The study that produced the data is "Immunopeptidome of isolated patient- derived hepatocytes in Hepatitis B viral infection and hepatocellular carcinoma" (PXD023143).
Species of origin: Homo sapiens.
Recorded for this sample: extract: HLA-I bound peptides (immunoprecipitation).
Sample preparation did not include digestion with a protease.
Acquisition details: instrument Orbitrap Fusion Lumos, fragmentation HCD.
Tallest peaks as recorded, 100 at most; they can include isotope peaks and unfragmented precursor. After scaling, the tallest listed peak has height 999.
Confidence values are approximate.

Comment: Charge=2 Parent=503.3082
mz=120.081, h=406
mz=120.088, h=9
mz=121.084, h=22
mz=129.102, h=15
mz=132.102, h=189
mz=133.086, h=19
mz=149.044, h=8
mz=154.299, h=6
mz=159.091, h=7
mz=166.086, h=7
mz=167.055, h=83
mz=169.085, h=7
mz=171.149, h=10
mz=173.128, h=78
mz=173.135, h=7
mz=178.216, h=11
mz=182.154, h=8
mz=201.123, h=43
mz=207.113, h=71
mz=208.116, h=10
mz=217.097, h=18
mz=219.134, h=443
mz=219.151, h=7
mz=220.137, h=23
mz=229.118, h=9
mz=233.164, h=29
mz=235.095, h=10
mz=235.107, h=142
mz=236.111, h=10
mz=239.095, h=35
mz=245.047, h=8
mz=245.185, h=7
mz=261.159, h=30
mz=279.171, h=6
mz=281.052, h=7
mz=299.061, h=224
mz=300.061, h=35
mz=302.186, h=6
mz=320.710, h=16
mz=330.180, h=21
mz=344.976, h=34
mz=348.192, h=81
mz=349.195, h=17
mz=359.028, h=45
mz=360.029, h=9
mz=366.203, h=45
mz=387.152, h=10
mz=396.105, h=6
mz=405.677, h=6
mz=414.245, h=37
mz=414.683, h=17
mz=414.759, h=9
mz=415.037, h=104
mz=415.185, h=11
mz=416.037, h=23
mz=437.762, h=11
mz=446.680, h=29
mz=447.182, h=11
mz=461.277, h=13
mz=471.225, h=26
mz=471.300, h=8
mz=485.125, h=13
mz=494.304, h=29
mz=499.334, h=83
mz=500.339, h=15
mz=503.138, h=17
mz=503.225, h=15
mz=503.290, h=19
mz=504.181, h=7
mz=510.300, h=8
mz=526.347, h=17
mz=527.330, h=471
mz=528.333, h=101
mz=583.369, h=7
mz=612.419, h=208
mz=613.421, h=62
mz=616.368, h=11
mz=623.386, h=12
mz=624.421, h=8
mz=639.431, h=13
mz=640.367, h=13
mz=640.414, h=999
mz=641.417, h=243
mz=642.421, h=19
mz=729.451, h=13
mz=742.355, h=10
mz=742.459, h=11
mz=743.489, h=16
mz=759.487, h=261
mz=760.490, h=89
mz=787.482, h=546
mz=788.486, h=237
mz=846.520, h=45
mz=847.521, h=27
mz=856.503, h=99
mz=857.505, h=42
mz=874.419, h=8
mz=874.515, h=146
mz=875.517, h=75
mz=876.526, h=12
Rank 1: RVSAIIFSL [near certain, 99%]
Elemental formula: C47H80N12O12
Theoretical neutral mass: 1004.6019 Da
Share of listed intensity explained: 82%
Bond coverage: 5 of 8
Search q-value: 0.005
Organism: Homo sapiens
Measured neutral mass: 1004.602 Da
Peaks accounted for: y1 at 132.10; y2 at 219.13; y3 at 366.20; b4 at 414.25; b5 at 527.33; b6 at 640.41; b6++ at 320.71; b7 at 787.48; b8 at 874.52; b8++ at 437.76; y2-H2O at 201.12; y3-H2O at 348.19; y4-H2O at 461.28; b5-NH3 at 510.30; b6-NH3 at 623.39; b8-H2O at 856.50; a5 at 499.33; a6 at 612.42; a7 at 759.49; a8 at 846.52; p-H2O++ at 494.30; int(FS-CO) at 207.11; int(FS-H2O) at 217.10; int(IF-CO) at 233.16; int(FS) at 235.11; int(IF) at 261.16; immonium F at 120.08; immonium F M+1 at 121.08; int(FS-CO) M+1 at 208.12; y2 M+1 at 220.14; int(FS) M+1 at 236.11; y3-H2O M+1 at 349.20; a5 M+1 at 500.34; b5 M+1 at 528.33; a6 M+1 at 613.42; b6 M+1 at 641.42; b6 M+2 at 642.42; a7 M+1 at 760.49; b7 M+1 at 788.49; a8 M+1 at 847.52; b8-H2O M+1 at 857.51; b8 M+1 at 875.52; b8 M+2 at 876.53